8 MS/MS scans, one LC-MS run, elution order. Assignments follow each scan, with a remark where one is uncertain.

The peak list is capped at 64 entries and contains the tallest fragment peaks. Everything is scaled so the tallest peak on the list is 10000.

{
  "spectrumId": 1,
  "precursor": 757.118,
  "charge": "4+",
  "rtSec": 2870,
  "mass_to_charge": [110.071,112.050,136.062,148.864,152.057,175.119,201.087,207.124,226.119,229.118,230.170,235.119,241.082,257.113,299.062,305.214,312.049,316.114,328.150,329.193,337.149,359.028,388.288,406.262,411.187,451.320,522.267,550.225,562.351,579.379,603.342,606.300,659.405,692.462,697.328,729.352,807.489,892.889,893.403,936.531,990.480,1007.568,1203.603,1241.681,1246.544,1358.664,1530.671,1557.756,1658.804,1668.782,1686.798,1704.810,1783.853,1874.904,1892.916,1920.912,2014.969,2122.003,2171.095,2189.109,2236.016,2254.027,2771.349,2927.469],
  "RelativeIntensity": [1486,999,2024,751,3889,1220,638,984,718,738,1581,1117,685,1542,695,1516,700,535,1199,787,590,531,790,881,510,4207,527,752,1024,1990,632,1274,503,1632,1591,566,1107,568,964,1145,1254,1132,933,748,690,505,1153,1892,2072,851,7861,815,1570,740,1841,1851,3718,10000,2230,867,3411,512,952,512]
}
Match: [+304.2071]-TQS[+79.9663]SGQDGRPQEEPHAEDLQK[+304.2071] (moderate, 70%) or [+304.2071]-TQSS[+79.9663]GQDGRPQEEPHAEDLQK[+304.2071] (very low, 25%)
Source protein: Phosphatidylinositol 4-phosphate 5-kinase type-1 gamma (Pip5k1c, O70161)
Ions assigned (top candidate): imm. H = 110.07, tag ion = 305.21, int(AED) = 316.11, b_1+ = 406.26, y_1+ = 451.32, int(PHAED) = 550.23, y_2-NH3+ = 562.35, y_2+ = 579.38, b_3-H3PO4+ = 603.34, y_3+ = 692.46, y_4+ = 807.49, b_13++ = 892.89, y_5+ = 936.53, b_7-H3PO4+ = 990.48, y_6+ = 1007.57, b_9-H3PO4+ = 1203.60, y_8+ = 1241.68, b_12-H3PO4+ = 1557.76, b_13-H3PO4+ = 1686.80, b_14-H3PO4+ = 1783.85, b_15-H3PO4+ = 1920.91, b_18-H3PO4+ = 2236.02

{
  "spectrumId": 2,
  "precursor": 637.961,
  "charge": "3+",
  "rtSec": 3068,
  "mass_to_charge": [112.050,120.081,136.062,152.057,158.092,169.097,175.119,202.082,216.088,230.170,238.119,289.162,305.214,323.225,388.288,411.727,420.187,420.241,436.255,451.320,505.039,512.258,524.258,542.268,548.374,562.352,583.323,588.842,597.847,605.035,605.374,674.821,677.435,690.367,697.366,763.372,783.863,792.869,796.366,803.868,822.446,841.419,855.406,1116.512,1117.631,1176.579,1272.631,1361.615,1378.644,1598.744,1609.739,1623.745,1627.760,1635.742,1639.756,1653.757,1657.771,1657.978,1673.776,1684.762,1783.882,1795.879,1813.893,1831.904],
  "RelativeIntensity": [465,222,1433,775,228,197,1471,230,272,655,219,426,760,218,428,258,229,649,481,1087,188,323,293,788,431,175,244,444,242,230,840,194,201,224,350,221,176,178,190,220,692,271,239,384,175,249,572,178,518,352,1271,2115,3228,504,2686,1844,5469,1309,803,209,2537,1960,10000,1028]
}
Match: [+304.2071]-MFGGSGTSSRPSS[+79.9663]NR (low, 60%) or [+304.2071]-MFGGSGTSSRPS[+79.9663]SNR (low, 40%)
Source protein: Vimentin (Vim, P20152)
Ions assigned (top candidate): imm. F = 120.08, y_1-NH3+ = 158.09, y_1+ = 175.12, y_2+ = 289.16, tag ion = 305.21, b_1+ = 436.26, y_5-H3PO4+ = 542.27, b_2+ = 583.32, b_4+ = 697.37, b_13-H3PO4++ = 763.37, b_6+ = 841.42, b_10+ = 1272.63, y_14-H3PO4+ = 1378.64

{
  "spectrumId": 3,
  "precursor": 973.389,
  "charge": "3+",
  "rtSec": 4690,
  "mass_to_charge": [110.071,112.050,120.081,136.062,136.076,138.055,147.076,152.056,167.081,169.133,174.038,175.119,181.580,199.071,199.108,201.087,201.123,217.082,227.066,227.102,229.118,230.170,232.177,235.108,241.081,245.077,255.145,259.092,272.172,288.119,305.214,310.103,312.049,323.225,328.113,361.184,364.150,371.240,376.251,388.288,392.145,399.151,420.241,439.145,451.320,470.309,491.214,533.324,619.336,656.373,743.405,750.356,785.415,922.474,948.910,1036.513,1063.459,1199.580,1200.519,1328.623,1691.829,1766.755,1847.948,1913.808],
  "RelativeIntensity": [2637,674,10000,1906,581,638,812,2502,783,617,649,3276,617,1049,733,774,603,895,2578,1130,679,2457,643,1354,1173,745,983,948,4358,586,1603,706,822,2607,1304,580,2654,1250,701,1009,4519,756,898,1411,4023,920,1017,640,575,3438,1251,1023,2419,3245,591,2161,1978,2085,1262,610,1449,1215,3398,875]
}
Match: [+42.0106]-SDFVESEAEES[+79.9663]EEEYNHEGEVVPR (low, 60%) or [+42.0106]-SDFVES[+79.9663]EAEESEEEYNHEGEVVPR (low, 40%)
Source protein: Transcription elongation factor SPT6 (Supt6h, Q62383)
Ions assigned (top candidate): imm. H = 110.07, imm. F = 120.08, imm. Y = 136.08, y_1+ = 175.12, int(EA) = 201.09, int(VE-CO) = 201.12, a_2+ = 217.08, b_2-H2O+ = 227.07, int(VE) = 229.12, int(EE-H2O) = 241.08, b_2+ = 245.08, y_2-NH3+ = 255.15, int(EE) = 259.09, y_2+ = 272.17, int(SEA) = 288.12, a_3+ = 364.15, y_3+ = 371.24, b_3+ = 392.15, y_4+ = 470.31, b_4+ = 491.21, y_6+ = 656.37, y_7+ = 785.42, y_8+ = 922.47, y_9+ = 1036.51, y_10+ = 1199.58, y_11+ = 1328.62, y_16-H3PO4+ = 1913.81

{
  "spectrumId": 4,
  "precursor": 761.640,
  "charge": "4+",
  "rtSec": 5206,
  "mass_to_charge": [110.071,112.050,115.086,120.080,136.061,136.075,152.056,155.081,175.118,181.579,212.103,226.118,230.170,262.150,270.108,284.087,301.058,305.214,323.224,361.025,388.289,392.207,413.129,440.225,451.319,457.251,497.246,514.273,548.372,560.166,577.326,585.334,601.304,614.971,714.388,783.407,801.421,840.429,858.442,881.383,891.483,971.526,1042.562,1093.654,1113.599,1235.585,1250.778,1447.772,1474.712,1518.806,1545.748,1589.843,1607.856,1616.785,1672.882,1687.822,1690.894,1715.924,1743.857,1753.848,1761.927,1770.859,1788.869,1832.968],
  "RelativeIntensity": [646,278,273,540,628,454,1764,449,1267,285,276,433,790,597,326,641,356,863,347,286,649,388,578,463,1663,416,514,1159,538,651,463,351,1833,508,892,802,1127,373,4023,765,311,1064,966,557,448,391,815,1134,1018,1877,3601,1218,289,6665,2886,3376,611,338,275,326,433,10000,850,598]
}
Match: [+304.2071]-GSQHS[+79.9663]PTRPAAAAATAAAALGSLSGPGGAR (very high, 98%)
Formula: C118[13C]7H209N40[15N]2O44P
Source protein: Glucocorticoid induced transcript 1 (Glcci1, E9QKK4)
Ions assigned: imm. H = 110.07, int(GP) = 155.08, y_1+ = 175.12, int(GPG) = 212.10, tag ion = 305.21, b_5-H3PO4++ = 392.21, y_5-NH3+ = 440.23, y_5+ = 457.25, y_6-NH3+ = 497.25, y_6+ = 514.27, b_3+ = 577.33, y_7+ = 601.30, b_4+ = 714.39, b_5-H3PO4+ = 783.41, y_9+ = 801.42, y_10-H2O+ = 840.43, y_10+ = 858.44, b_5+ = 881.38, y_11+ = 971.53, y_12+ = 1042.56, y_13+ = 1113.60, b_8+ = 1235.59, b_12-H3PO4+ = 1447.77, b_11+ = 1474.71, b_13-H3PO4+ = 1518.81, b_12+ = 1545.75, b_14-H3PO4+ = 1589.84, b_13+ = 1616.79, b_14+ = 1687.82, b_15-H3PO4+ = 1690.89, b_16-H3PO4+ = 1761.93, b_15-H2O+ = 1770.86, b_15+ = 1788.87, b_17-H3PO4+ = 1832.97

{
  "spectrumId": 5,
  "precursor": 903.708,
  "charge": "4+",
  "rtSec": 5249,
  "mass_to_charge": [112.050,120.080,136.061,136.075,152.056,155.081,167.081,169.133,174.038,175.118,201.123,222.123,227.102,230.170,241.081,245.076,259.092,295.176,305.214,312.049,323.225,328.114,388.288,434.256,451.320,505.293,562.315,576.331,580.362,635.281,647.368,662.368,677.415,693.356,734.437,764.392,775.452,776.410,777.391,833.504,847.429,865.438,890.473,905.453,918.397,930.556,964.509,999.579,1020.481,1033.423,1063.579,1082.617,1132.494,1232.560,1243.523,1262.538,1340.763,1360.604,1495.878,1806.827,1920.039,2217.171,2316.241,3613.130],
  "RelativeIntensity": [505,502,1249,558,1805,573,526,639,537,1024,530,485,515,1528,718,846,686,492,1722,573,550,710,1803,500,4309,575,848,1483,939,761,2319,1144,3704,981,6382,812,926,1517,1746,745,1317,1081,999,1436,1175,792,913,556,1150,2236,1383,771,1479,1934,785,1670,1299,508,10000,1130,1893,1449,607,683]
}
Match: [+304.2071]-GEAMATVVK[+304.2071]PEES[+79.9663]PAEVTS[+79.9663]PVGPEK[+304.2071] (high, 95%)
Formula: C133[13C]21H256N30[15N]6O55P2S
Source protein: SR-related and CTD-associated factor 4 (Scaf4, Q7TSH6)
Ions assigned: int(GP) = 155.08, int(TV) = 201.12, int(PE) = 227.10, int(EE-H2O) = 241.08, int(EE) = 259.09, tag ion = 305.21, y_1+ = 451.32, b_3+ = 562.32, y_2+ = 580.36, y_3+ = 677.42, b_4+ = 693.36, y_4+ = 734.44, b_5+ = 764.39, y_5+ = 833.50, b_6-H2O+ = 847.43, b_6+ = 865.44, y_6+ = 930.56, b_7+ = 964.51, y_7-H3PO4+ = 999.58, b_8+ = 1063.58, b_9+ = 1495.88, b_13-H3PO4+ = 1920.04, b_16-H3PO4+ = 2217.17, b_17-H3PO4+ = 2316.24

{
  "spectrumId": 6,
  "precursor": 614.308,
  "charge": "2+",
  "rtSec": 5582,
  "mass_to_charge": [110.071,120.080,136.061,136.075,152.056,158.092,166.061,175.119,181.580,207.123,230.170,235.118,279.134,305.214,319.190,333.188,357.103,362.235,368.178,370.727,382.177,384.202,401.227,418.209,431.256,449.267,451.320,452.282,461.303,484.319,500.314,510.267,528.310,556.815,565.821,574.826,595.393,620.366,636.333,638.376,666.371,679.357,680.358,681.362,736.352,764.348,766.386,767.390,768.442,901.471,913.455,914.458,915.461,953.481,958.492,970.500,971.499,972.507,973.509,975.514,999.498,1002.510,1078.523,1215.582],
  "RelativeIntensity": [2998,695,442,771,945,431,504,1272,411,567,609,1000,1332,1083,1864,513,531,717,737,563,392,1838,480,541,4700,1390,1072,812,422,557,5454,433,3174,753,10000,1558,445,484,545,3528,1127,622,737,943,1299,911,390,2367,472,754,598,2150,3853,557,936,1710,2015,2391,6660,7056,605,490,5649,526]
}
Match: [+304.2071]-FVS[+79.9663]FTSR (moderate, 80%) or [+304.2071]-FVSFTS[+79.9663]R (very low, 5%)
Source protein: Ephexin-1 (Ngef, Q8CHT1)
Ions assigned (top candidate): imm. F = 120.08, y_1-NH3+ = 158.09, y_1+ = 175.12, tag ion = 305.21, b_1+ = 452.28, y_4+ = 510.27, b_3-H3PO4+ = 620.37

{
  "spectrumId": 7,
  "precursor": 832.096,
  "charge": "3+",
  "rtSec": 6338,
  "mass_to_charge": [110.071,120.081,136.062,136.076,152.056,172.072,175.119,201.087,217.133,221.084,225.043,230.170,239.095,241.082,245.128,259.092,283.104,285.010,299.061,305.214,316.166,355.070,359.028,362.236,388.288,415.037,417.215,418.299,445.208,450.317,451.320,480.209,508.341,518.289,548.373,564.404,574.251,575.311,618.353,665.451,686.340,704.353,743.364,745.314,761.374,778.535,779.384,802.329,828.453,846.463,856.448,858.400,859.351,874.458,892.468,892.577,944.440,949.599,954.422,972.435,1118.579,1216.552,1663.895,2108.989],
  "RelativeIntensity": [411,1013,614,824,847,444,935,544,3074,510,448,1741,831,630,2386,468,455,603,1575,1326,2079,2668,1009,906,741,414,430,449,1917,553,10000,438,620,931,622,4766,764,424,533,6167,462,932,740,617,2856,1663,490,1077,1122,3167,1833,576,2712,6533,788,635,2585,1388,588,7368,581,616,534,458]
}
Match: [+304.2071]-GSS[+79.9663]GEGLPFAEEGNLTIK[+304.2071] (low, 60%) or [+304.2071]-GS[+79.9663]SGEGLPFAEEGNLTIK[+304.2071] (low, 40%)
Source protein: Caskin-2 (Caskin2, Q8VHK1)
Ions assigned (top candidate): imm. F = 120.08, int(GN) = 172.07, int(AE) = 201.09, int(PF-CO) = 217.13, int(EE-H2O) = 241.08, int(PF) = 245.13, int(EE) = 259.09, tag ion = 305.21, int(PFA) = 316.17, b_1+ = 362.24, int(PFAE) = 445.21, y_1+ = 451.32, b_3-H3PO4+ = 518.29, y_2+ = 564.40, int(PFAEE) = 574.25, b_4-H3PO4+ = 575.31, y_3+ = 665.45, b_5-H3PO4+ = 704.35, b_6-H3PO4+ = 761.37, y_4+ = 778.54, b_5+ = 802.33, b_6+ = 859.35, b_7-H3PO4+ = 874.46, y_5+ = 892.58, a_7+ = 944.44, y_6+ = 949.60, b_7-H2O+ = 954.42, b_7+ = 972.44, b_9-H3PO4+ = 1118.58, b_9+ = 1216.55

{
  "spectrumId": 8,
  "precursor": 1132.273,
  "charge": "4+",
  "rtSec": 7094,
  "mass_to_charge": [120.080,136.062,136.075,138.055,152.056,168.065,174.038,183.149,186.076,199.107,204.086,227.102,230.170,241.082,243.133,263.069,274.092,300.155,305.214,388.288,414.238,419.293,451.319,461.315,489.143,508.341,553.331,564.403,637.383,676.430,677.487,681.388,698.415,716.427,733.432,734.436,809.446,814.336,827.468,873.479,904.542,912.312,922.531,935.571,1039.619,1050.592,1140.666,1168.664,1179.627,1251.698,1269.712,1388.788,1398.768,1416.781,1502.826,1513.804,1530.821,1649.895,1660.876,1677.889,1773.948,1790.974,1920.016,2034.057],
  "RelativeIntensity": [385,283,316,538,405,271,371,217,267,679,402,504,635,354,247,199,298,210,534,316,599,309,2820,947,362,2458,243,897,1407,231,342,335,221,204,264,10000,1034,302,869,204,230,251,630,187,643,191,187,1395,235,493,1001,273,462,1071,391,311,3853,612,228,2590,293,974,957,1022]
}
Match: [+304.2071]-RPPGDVLETFNFLENADDS[+79.9663]DEEENDM[+15.9949]IEGIPEGK[+304.2071] (high, 90%)
Formula: C178[13C]14H296N43[15N]4O74PS
Source protein: Striatin-3 (Strn3, Q9ERG2)
Ions assigned: imm. F = 120.08, int(PE-CO) = 199.11, int(PE) = 227.10, int(LE) = 243.13, int(DM[+15.9949]) = 263.07, int(IEG) = 300.16, tag ion = 305.21, b_5++ = 414.24, y_1+ = 451.32, b_1+ = 461.32, y_2+ = 508.34, y_3+ = 637.38, y_4-H2O+ = 716.43, y_4+ = 734.44, b_5+ = 827.47, y_6+ = 904.54, b_7+ = 1039.62, a_8+ = 1140.67, b_8+ = 1168.66, b_9-H2O+ = 1251.70, b_9+ = 1269.71, a_10+ = 1388.79, b_10-H2O+ = 1398.77, b_10+ = 1416.78, a_11+ = 1502.83, b_11-NH3+ = 1513.80, b_11+ = 1530.82, a_12+ = 1649.90, b_12-NH3+ = 1660.88, b_12+ = 1677.89, b_13-NH3+ = 1773.95, b_13+ = 1790.97, b_14+ = 1920.02, b_15+ = 2034.06

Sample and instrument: Organism of origin: Mus musculus. Recorded for this sample: material: chondrocytes; extract: phosphopeptide enriched (Fe-NTA); fraction: 06. The digesting enzyme was trypsin. Acquisition was done on Orbitrap Fusion Lumos.